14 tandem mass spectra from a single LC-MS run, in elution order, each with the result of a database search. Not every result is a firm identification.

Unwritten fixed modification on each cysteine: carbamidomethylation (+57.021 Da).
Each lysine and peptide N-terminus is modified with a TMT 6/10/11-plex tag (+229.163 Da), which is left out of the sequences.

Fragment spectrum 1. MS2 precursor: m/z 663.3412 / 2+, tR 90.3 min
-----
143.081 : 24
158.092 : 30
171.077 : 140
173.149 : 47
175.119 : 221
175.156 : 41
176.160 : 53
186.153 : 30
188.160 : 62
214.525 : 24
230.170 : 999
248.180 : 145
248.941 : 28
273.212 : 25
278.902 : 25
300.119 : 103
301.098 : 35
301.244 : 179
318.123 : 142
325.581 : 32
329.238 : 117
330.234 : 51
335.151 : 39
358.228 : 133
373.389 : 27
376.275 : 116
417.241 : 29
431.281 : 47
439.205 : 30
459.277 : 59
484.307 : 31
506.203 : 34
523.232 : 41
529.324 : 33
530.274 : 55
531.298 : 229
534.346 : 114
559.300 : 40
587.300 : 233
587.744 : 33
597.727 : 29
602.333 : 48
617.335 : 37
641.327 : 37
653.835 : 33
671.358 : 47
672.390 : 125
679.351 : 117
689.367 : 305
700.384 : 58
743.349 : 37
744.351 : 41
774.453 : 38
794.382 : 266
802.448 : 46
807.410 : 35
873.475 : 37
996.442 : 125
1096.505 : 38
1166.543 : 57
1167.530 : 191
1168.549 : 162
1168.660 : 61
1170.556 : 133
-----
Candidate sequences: {"VSDASISTCR selected as M+1": 0.99}
Fragment assignments: 175.119 (y_1) | 335.151 (y_2) | 523.232 (y_4) | 794.382 (y_7) | 996.442 (y_9) | 329.238 (b_1) | 531.298 (b_3) | 602.333 (b_4) | 689.367 (b_5) | 802.448 (b_6) | 158.092 (y_1-NH3) | 318.123 (y_2-NH3) | 506.203 (y_4-NH3) | 671.358 (b_5-H2O) | 301.244 (a_1) | 774.453 (a_6) | 653.835 (precursor-H2O++) | 230.170 (whole tag)

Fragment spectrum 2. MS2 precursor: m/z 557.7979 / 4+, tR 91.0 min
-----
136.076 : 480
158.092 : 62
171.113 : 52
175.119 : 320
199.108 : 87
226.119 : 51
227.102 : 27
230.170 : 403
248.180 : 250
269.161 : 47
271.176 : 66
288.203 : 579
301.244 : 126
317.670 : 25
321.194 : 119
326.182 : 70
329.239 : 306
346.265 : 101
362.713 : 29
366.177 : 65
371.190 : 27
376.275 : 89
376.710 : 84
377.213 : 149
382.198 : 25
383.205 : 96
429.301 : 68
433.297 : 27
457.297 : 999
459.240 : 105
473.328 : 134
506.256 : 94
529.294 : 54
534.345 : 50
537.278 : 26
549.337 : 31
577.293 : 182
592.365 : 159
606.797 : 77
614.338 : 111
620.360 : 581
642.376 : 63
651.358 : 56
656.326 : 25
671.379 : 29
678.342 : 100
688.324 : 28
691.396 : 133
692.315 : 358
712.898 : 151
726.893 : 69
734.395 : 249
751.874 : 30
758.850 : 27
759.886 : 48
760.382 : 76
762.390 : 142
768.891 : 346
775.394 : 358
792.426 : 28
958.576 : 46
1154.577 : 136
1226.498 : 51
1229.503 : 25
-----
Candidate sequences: {"VQYAPERPGPQPTAETTR selected as M+1": 0.99}
Fragment assignments: 175.119 (y_1) | 377.213 (y_3) | 506.256 (y_4) | 577.293 (y_5) | 678.342 (y_6) | 775.394 (y_7) | 1154.577 (y_11) | 768.891 (y_14++) | 329.239 (b_1) | 457.297 (b_2) | 620.360 (b_3) | 691.396 (b_4) | 614.338 (b_9++) | 726.893 (b_11++) | 158.092 (y_1-NH3) | 759.886 (y_14-H2O++) | 760.382 (y_14-NH3++) | 301.244 (a_1) | 429.301 (a_2) | 592.365 (a_3) | 171.113 (internal-PT-CO) | 199.108 (internal-PT) | 226.119 (internal-PQ) | 227.102 (internal-PE) | 383.205 (internal-PER) | 537.278 (internal-PERPG) | 136.076 (imm(Y)) | 230.170 (whole tag)

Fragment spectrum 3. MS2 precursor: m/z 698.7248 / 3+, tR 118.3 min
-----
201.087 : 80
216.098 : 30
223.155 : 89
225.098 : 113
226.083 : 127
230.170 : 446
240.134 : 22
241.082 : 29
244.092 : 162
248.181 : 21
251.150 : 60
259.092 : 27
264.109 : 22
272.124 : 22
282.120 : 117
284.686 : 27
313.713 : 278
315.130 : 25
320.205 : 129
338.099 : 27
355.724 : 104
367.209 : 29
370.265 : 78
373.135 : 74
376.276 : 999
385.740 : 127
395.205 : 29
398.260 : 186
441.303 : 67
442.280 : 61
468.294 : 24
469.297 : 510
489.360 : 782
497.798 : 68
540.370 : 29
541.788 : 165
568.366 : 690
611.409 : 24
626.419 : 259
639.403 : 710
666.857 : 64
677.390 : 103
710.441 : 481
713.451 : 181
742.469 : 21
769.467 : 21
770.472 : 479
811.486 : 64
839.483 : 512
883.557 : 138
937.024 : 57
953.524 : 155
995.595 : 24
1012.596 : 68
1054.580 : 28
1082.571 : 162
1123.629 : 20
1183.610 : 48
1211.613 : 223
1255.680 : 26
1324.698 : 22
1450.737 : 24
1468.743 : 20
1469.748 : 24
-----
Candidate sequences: {"PAAVAAENEEIGSHIK": 0.99}
Fragment assignments: 376.276 (y_1) | 489.360 (y_2) | 626.419 (y_3) | 313.713 (y_3++) | 713.451 (y_4) | 770.472 (y_5) | 385.740 (y_5++) | 883.557 (y_6) | 442.280 (y_6++) | 1012.596 (y_7) | 1255.680 (y_9) | 398.260 (b_2) | 469.297 (b_3) | 568.366 (b_4) | 639.403 (b_5) | 710.441 (b_6) | 839.483 (b_7) | 953.524 (b_8) | 1082.571 (b_9) | 1211.613 (b_10) | 1324.698 (b_11) | 1468.743 (b_13) | 497.798 (y_7-H2O++) | 1123.629 (y_8-H2O) | 1450.737 (b_13-H2O) | 370.265 (a_2) | 441.303 (a_3) | 540.370 (a_4) | 611.409 (a_5) | 811.486 (a_7) | 1054.580 (a_9) | 1183.610 (a_10) | 201.087 (internal-AE) | 216.098 (internal-EN-CO) | 223.155 (internal-HI-CO) | 225.098 (internal-SH) | 226.083 (internal-EN-H2O) | 241.082 (internal-EE-H2O) | 244.092 (internal-EN) | 251.150 (internal-HI) | 259.092 (internal-EE) | 264.109 (internal-GSH-H2O) | 272.124 (internal-AAE) | 282.120 (internal-GSH) | 315.130 (internal-AEN) | 373.135 (internal-ENE) | 395.205 (internal-IGSH) | 230.170 (whole tag) | 1469.748 (b_13 M+1)

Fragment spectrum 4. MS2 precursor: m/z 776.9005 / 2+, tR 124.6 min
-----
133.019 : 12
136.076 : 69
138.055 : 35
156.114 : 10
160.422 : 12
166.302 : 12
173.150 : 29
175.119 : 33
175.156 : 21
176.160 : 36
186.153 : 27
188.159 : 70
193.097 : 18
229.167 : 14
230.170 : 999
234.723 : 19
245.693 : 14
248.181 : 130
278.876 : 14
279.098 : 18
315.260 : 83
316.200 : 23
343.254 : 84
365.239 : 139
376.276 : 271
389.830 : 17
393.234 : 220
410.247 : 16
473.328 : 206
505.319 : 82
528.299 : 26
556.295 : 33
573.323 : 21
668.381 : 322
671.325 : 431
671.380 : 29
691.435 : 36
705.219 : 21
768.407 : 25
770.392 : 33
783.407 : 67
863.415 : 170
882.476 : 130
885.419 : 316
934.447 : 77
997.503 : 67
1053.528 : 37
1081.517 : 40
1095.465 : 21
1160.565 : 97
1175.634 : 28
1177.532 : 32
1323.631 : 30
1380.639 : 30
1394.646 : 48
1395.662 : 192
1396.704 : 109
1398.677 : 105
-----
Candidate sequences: {"YYDVDYEK": 0.99}
Fragment assignments: 376.276 (y_1) | 505.319 (y_2) | 668.381 (y_3) | 783.407 (y_4) | 882.476 (y_5) | 997.503 (y_6) | 1160.565 (y_7) | 393.234 (b_1) | 556.295 (b_2) | 671.325 (b_3) | 770.392 (b_4) | 885.419 (b_5) | 1177.532 (b_7) | 365.239 (a_1) | 528.299 (a_2) | 279.098 (internal-YD) | 136.076 (imm(Y)) | 230.170 (whole tag)

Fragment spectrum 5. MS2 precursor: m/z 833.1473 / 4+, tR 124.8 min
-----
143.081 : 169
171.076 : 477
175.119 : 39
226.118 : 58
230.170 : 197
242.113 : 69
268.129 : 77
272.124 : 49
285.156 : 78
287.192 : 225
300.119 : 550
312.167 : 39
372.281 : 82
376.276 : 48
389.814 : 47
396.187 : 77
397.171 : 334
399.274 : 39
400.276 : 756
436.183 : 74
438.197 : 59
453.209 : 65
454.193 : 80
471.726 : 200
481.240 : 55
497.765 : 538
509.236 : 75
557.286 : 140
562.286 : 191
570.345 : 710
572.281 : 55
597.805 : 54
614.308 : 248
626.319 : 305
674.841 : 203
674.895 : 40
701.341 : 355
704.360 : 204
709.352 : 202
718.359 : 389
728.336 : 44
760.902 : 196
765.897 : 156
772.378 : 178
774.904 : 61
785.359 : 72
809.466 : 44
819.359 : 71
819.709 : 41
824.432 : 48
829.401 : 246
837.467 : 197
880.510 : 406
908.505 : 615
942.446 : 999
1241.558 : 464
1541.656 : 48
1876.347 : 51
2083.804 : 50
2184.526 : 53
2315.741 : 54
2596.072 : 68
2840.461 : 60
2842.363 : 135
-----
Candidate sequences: {"GLP[Oxidation]GP[Oxidation]PGAP[Oxidation]GPQGFQGPP[Oxidation]GEP[Oxidation]GEP[Oxidation]GASGPMGPR": 0.20, "GLP[Oxidation]GPP[Oxidation]GAP[Oxidation]GPQGFQGP[Oxidation]PGEP[Oxidation]GEP[Oxidation]GASGPMGPR": 0.20}
Fragment assignments for the first candidate: 175.119 (y_1) | 557.286 (y_5) | 614.308 (y_6) | 701.341 (y_7) | 772.378 (y_8) | 829.401 (y_9) | 942.446 (y_10) | 471.726 (y_10++) | 1241.558 (y_13) | 819.359 (y_17++) | 287.192 (b_1) | 400.276 (b_2) | 570.345 (b_4) | 837.467 (b_7) | 908.505 (b_8) | 312.167 (y_3-NH3) | 372.281 (a_2) | 880.510 (a_8) | 143.081 (internal-P[Oxidation]G-CO) | 171.076 (internal-P[Oxidation]G) | 226.118 (internal-PQ) | 242.113 (internal-GAP[Oxidation]) | 268.129 (internal-GP[Oxidation]P) | 300.119 (internal-P[Oxidation]GE) | 396.187 (internal-P[Oxidation]GPQ) | 397.171 (internal-PP[Oxidation]GE) | 438.197 (internal-P[Oxidation]GP[Oxidation]PG) | 453.209 (internal-P[Oxidation]GPQG) | 509.236 (internal-P[Oxidation]GP[Oxidation]PGA) | 230.170 (whole tag)

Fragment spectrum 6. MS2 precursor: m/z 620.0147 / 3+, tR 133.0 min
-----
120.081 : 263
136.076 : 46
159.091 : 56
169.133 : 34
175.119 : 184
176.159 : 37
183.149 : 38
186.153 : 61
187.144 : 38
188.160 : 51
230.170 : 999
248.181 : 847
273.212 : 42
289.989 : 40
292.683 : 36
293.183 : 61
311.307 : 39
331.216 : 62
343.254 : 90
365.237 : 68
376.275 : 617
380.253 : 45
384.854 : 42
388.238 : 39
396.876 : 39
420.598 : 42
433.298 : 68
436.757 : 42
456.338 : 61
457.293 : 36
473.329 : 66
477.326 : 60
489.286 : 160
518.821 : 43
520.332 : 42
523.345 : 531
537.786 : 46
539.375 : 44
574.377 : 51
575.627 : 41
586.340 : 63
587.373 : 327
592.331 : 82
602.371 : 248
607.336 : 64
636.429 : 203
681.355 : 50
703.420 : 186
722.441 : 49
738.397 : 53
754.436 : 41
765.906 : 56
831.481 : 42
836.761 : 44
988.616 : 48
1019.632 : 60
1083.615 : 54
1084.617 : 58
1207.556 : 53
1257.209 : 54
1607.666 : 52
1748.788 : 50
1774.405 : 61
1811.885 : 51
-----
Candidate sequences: {"TGTLTQNEM[Oxidation]IFK selected as M+1": 0.99}
Fragment assignments: 376.275 (y_1) | 523.345 (y_2) | 636.429 (y_3) | 331.216 (b_1) | 388.238 (b_2) | 489.286 (b_3) | 602.371 (b_4) | 703.420 (b_5) | 831.481 (b_6) | 574.377 (a_4) | 120.081 (imm(F)) | 230.170 (whole tag)

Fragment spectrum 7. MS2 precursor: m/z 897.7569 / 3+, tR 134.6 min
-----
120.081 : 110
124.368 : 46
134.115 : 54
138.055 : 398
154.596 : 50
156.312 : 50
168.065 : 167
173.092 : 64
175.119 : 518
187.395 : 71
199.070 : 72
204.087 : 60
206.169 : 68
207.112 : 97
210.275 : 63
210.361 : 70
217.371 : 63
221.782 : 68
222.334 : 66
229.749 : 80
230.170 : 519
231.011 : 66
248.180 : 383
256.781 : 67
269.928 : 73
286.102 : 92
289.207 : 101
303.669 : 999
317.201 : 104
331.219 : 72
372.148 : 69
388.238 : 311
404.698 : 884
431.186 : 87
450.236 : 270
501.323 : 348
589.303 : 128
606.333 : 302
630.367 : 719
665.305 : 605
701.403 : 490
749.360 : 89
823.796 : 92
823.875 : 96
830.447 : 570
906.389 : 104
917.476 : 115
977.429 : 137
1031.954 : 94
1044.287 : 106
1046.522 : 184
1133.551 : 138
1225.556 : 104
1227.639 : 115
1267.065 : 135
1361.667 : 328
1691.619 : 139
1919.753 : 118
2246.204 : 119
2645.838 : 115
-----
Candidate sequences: {"SALEAESESLDSFTADSDSTSRR selected as M+1": 0.99}
Fragment assignments: 175.119 (y_1) | 331.219 (y_2) | 606.333 (y_5) | 303.669 (y_5++) | 404.698 (y_7++) | 665.305 (y_12++) | 317.201 (b_1) | 388.238 (b_2) | 501.323 (b_3) | 630.367 (b_4) | 701.403 (b_5) | 830.447 (b_6) | 917.476 (b_7) | 1046.522 (b_8) | 1133.551 (b_9) | 1361.667 (b_11) | 589.303 (y_5-NH3) | 906.389 (y_8-NH3) | 977.429 (y_9-NH3) | 1225.556 (y_11-NH3) | 289.207 (a_1) | 173.092 (internal-TA) | 120.081 (imm(F)) | 230.170 (whole tag)

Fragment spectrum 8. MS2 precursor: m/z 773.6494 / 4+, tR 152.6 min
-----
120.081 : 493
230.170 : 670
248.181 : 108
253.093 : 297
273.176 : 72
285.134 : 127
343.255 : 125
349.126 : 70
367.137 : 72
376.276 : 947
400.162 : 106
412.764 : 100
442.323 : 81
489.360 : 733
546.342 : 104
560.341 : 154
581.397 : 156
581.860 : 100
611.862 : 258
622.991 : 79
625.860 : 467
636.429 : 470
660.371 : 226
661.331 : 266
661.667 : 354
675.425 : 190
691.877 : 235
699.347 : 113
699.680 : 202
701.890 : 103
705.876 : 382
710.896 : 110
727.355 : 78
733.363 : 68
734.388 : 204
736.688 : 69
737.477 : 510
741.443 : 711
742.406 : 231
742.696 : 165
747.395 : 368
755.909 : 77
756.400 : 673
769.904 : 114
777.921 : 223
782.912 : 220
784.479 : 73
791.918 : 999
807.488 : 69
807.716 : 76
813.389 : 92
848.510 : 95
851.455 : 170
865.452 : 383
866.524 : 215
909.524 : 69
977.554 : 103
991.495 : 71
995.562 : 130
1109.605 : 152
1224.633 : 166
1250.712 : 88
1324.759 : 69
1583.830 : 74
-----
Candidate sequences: none found

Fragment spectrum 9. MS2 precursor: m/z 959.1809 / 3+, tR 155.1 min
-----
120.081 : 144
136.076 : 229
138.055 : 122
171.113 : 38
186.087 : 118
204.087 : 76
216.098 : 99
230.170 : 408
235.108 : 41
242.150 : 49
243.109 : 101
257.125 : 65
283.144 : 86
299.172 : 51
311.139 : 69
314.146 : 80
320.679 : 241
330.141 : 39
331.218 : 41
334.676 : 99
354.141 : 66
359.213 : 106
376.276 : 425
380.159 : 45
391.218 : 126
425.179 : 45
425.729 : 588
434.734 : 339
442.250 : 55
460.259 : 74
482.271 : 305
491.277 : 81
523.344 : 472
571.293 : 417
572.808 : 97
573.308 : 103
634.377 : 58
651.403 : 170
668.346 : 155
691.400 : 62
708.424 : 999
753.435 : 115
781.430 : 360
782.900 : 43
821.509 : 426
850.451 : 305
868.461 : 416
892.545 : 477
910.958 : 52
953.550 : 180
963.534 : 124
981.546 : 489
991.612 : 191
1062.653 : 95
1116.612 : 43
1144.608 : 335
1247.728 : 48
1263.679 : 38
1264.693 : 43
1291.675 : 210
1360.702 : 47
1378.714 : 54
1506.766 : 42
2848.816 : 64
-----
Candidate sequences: {"EM[Oxidation]EPISIYFSQGGQAVAIGQFK selected as M+1": 0.85, "EMEP[Oxidation]ISIYFSQGGQAVAIGQFK selected as M+1": 0.05}
Fragment assignments for the first candidate: 376.276 (y_1) | 523.344 (y_2) | 651.403 (y_3) | 708.424 (y_4) | 821.509 (y_5) | 892.545 (y_6) | 991.612 (y_7) | 1062.653 (y_8) | 1247.728 (y_10) | 359.213 (b_1) | 634.377 (y_3-NH3) | 691.400 (y_4-NH3) | 442.250 (b_2-CH4SO) | 571.293 (b_3-CH4SO) | 668.346 (b_4-CH4SO) | 781.430 (b_5-CH4SO) | 868.461 (b_6-CH4SO) | 981.546 (b_7-CH4SO) | 1144.608 (b_8-CH4SO) | 1291.675 (b_9-CH4SO) | 1378.714 (b_10-CH4SO) | 1506.766 (b_11-CH4SO) | 331.218 (a_1) | 242.150 (internal-AVA) | 243.109 (internal-QGG) | 257.125 (internal-GQA) | 299.172 (internal-QAV) | 314.146 (internal-GGQA) | 330.141 (internal-SQGG) | 120.081 (imm(F)) | 136.076 (imm(Y)) | 230.170 (whole tag)

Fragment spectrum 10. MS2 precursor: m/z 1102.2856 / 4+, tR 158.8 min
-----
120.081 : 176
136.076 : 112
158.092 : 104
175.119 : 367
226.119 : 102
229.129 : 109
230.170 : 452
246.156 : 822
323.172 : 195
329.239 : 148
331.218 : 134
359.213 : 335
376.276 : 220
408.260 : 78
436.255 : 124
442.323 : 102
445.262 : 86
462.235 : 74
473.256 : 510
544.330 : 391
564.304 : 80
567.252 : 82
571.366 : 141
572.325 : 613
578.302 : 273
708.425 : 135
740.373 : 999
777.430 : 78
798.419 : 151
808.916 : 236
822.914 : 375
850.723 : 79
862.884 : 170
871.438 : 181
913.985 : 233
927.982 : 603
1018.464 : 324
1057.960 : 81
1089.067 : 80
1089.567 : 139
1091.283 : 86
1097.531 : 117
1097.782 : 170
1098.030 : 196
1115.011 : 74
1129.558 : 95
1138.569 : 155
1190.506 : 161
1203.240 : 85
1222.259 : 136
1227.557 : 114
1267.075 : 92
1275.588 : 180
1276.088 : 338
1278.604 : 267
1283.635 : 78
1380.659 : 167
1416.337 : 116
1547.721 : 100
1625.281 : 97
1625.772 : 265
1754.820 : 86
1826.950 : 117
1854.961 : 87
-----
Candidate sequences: {"ENVPENSRPATGYPLPPQIFNESQYRGDYDAFFEAR selected as M+2": 0.90}
Fragment assignments: 175.119 (y_1) | 246.156 (y_2) | 740.373 (y_6) | 1018.464 (y_8) | 567.252 (y_9++) | 1190.506 (y_10) | 862.884 (y_14++) | 1057.960 (y_17++) | 1275.588 (y_21++) | 850.723 (y_21+++) | 1380.659 (y_23++) | 1625.281 (y_28++) | 359.213 (b_1) | 473.256 (b_2) | 572.325 (b_3) | 798.419 (b_5) | 578.302 (b_8++) | 822.914 (b_13++) | 871.438 (b_14++) | 1854.961 (b_15) | 927.982 (b_15++) | 1089.067 (b_18++) | 1129.558 (b_28+++) | 1222.259 (b_30+++) | 158.092 (y_1-NH3) | 229.129 (y_2-NH3) | 1267.075 (y_21-NH3++) | 1138.569 (b_8-NH3) | 331.218 (a_1) | 445.262 (a_2) | 544.330 (a_3) | 1826.950 (a_15) | 1097.531 (precursor-NH3++++) | 226.119 (internal-PQ) | 323.172 (internal-PPQ) | 436.255 (internal-LPPQ) | 120.081 (imm(F)) | 136.076 (imm(Y)) | 230.170 (whole tag) | 1089.567 (b_18++ M+1) | 1097.782 (precursor-NH3++++ M+1) | 1098.030 (precursor-NH3++++ M+2) | 1276.088 (y_21++ M+1) | 1625.772 (y_28++ M+1)

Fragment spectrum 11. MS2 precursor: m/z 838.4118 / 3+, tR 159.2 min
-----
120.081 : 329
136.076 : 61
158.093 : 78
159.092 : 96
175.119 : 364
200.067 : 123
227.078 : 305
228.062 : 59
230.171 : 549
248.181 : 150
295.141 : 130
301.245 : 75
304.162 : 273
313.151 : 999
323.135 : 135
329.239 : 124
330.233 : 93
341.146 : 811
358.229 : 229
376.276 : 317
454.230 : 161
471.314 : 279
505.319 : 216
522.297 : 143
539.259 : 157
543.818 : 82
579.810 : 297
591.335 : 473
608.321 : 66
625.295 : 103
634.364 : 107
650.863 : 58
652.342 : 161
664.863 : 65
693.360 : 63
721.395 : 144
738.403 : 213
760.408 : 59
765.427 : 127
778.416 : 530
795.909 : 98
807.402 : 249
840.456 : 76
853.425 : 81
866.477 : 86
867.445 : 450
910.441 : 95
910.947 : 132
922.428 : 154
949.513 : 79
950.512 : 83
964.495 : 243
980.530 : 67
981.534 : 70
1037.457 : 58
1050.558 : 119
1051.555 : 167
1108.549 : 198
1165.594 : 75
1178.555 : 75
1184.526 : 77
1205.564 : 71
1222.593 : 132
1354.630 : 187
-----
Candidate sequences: {"VFDFELSSQDM[Oxidation]TTLLSYNR selected as M+2": 0.60, "VFDFELSSQ[Deamidated]DM[Oxidation]TTLLSYNR selected as M+1": 0.35}
Fragment assignments for the first candidate: 175.119 (y_1) | 539.259 (y_4) | 652.342 (y_5) | 765.427 (y_6) | 866.477 (y_7) | 329.239 (b_1) | 591.335 (b_3) | 738.403 (b_4) | 867.445 (b_5) | 980.530 (b_6) | 158.093 (y_1-NH3) | 949.513 (y_8-H2O) | 1050.558 (y_9-CH4SO) | 1165.594 (y_10-CH4SO) | 301.245 (a_1) | 120.081 (imm(F)) | 136.076 (imm(Y)) | 230.171 (whole tag) | 950.512 (y_8-H2O M+1) | 981.534 (b_6 M+1) | 1051.555 (y_9-CH4SO M+1)
Likely also present: QLPFRGDDGIFDDNFIEER (3+), giving 304.162 (y_2) | 471.314 (b_2) | 693.360 (y_5) | 807.402 (y_6) | 922.428 (y_7) | 1037.457 (y_8) | 1184.526 (y_9) | 1354.630 (y_11)

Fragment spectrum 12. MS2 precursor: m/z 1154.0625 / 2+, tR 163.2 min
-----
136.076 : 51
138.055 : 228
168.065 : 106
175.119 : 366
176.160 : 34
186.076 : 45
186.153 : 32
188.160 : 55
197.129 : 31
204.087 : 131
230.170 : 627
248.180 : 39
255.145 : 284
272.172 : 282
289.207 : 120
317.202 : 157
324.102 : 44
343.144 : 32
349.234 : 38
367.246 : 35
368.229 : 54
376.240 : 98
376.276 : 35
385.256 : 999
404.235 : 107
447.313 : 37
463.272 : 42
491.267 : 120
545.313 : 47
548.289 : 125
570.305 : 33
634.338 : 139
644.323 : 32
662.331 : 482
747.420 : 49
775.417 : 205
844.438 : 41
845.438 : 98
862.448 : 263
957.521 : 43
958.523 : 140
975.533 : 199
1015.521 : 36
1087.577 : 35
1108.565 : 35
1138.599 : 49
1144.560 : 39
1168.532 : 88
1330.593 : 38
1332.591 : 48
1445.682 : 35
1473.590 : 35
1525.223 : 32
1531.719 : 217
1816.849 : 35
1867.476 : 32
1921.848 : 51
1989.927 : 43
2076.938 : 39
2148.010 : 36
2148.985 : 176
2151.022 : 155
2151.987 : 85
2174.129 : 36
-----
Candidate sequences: {"SSSGNISLYCCSIFDLPR selected as M+2": 0.99}
Fragment assignments: 175.119 (y_1) | 272.172 (y_2) | 385.256 (y_3) | 1330.593 (y_10) | 317.202 (b_1) | 404.235 (b_2) | 491.267 (b_3) | 548.289 (b_4) | 662.331 (b_5) | 775.417 (b_6) | 862.448 (b_7) | 975.533 (b_8) | 1138.599 (b_9) | 255.145 (y_2-NH3) | 367.246 (y_3-H2O) | 368.229 (y_3-NH3) | 644.323 (b_5-H2O) | 844.438 (b_7-H2O) | 957.521 (b_8-H2O) | 289.207 (a_1) | 376.240 (a_2) | 463.272 (a_3) | 634.338 (a_5) | 747.420 (a_6) | 324.102 (internal-YC) | 136.076 (imm(Y)) | 230.170 (whole tag) | 845.438 (b_7-H2O M+1) | 958.523 (b_8-H2O M+1)

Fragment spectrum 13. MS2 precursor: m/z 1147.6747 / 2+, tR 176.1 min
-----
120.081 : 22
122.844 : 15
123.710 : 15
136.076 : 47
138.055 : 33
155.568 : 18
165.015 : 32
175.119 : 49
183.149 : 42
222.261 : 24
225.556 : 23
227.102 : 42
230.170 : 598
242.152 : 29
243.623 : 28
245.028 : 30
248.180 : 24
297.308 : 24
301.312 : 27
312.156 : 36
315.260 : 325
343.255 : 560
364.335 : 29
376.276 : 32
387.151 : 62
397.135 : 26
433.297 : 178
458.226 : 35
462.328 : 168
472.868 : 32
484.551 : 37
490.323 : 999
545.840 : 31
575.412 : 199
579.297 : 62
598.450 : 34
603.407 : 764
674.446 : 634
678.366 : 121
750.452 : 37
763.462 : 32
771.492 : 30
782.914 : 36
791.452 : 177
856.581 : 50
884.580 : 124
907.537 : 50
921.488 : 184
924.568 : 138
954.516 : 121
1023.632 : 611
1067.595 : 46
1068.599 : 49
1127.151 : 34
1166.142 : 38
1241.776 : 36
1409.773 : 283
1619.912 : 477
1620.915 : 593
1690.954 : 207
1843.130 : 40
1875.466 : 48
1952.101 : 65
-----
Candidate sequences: {"LFLAPLPSSDVPLGQQLLR selected as M+1": 0.99}
Fragment assignments: 175.119 (y_1) | 924.568 (y_8) | 1023.632 (y_9) | 1409.773 (y_13) | 1619.912 (y_15) | 1690.954 (y_16) | 343.255 (b_1) | 490.323 (b_2) | 603.407 (b_3) | 674.446 (b_4) | 771.492 (b_5) | 884.580 (b_6) | 907.537 (y_8-NH3) | 315.260 (a_1) | 462.328 (a_2) | 575.412 (a_3) | 856.581 (a_6) | 242.152 (internal-QL) | 312.156 (internal-DVP) | 387.151 (internal-PSSD) | 120.081 (imm(F)) | 230.170 (whole tag) | 1620.915 (y_15 M+1)

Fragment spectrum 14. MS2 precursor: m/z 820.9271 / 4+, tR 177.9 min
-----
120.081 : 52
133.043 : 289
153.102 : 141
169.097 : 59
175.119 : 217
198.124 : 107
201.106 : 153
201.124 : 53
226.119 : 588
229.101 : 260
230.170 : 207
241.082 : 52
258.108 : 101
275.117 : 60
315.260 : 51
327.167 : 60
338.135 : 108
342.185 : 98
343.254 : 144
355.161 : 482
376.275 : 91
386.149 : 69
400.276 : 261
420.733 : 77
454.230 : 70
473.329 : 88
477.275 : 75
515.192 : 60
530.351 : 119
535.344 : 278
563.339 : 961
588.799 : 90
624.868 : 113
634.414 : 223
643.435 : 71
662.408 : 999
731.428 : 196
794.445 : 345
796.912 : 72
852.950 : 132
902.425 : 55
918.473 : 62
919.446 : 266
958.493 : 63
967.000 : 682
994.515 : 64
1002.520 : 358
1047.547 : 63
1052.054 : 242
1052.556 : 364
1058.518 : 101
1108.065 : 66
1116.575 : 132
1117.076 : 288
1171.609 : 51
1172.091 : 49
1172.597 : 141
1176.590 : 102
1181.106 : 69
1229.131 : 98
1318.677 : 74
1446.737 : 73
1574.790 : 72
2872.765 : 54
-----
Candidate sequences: {"LGYVCPQEVAPMLQQFIRPWCTSLR selected as M+2": 0.99}
Fragment assignments: 175.119 (y_1) | 919.446 (y_7) | 852.950 (y_13++) | 918.473 (y_14++) | 967.000 (y_15++) | 1002.520 (y_16++) | 1052.054 (y_17++) | 1116.575 (y_18++) | 343.254 (b_1) | 400.276 (b_2) | 563.339 (b_3) | 662.408 (b_4) | 1047.547 (b_7) | 1176.590 (b_8) | 1574.790 (b_12) | 902.425 (y_7-NH3) | 1058.518 (y_8-NH3) | 1171.609 (y_9-NH3) | 1318.677 (y_10-NH3) | 1446.737 (y_11-NH3) | 958.493 (y_15-NH3++) | 1108.065 (y_18-NH3++) | 315.260 (a_1) | 535.344 (a_3) | 634.414 (a_4) | 169.097 (internal-AP) | 198.124 (internal-PQ-CO) | 201.106 (internal-PM-CO) | 201.124 (internal-SL) | 226.119 (internal-PQ) | 229.101 (internal-PM) | 258.108 (internal-QE) | 342.185 (internal-PML) | 355.161 (internal-PQE) | 386.149 (internal-CPQ) | 454.230 (internal-PQEV) | 515.192 (internal-CPQE) | 120.081 (imm(F)) | 133.043 (imm(C(cam))) | 230.170 (whole tag) | 1052.556 (y_17++ M+1) | 1117.076 (y_18++ M+1)

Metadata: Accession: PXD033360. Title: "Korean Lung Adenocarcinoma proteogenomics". The sample under study is from Homo sapiens. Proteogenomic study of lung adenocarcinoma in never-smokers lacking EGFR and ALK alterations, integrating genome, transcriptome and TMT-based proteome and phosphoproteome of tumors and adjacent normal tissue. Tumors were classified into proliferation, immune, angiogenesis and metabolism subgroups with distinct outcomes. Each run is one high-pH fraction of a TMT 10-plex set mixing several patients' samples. The sample: material: lung tissue; clinical group: never-smoker lung adenocarcinoma without EGFR or ALK alteration; extract: tryptic peptides, high-pH reversed-phase fraction, global proteome; fraction: 5. Protein cleavage by trypsin. These are HCD spectra acquired on Q Exactive.